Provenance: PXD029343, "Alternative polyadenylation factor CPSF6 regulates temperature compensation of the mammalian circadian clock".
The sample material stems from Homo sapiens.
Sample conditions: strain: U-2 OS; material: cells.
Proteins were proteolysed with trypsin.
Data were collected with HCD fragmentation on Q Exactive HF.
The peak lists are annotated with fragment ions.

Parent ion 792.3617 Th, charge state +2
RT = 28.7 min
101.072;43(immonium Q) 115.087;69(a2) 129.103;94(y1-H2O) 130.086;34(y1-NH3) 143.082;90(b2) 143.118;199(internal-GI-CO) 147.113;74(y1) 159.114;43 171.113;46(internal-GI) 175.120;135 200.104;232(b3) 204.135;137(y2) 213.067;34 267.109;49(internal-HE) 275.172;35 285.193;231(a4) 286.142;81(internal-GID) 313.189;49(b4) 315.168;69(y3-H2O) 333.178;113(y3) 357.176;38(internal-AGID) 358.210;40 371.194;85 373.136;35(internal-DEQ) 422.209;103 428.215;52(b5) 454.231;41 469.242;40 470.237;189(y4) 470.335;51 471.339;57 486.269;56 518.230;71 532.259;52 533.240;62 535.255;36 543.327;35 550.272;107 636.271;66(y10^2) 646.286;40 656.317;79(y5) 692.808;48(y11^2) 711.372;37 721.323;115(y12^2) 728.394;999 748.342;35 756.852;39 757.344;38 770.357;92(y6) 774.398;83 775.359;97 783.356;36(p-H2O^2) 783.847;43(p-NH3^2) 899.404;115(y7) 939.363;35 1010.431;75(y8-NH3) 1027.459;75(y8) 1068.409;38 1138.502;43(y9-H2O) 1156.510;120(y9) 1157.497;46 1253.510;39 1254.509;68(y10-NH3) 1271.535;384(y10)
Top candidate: AAGIDEQENWHEGK (secure, 99%)
Elemental formula: C67H98N20O25; Calculated monoisotopic mass: 1582.7012 Da; Explained intensity: 56%; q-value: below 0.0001; Protein: Cytosol aminopeptidase (LAP3, P28838); Order not fixed by the main ion series: none